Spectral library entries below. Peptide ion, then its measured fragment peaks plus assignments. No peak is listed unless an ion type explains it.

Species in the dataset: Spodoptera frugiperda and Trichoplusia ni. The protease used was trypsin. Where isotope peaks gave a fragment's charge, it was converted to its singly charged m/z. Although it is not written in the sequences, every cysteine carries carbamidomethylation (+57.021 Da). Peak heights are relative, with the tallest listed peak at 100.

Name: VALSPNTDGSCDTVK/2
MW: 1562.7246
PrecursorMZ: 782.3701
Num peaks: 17
143.118 5 a2
171.113 21 b2
201.124 8 int. LS
212.103 5 int. PN
272.160 4 int. ALS
284.196 10 b3
371.229 4 b4
588.751 12 y11-NH3 2+
622.291 5 y5
766.343 20 y7
881.370 15 y8
982.414 19 y9
1096.465 14 y10
1176.491 4 y11-NH3
1193.510 100 y11
1280.533 29 y12
1393.612 3 y13
Match confidence: 99%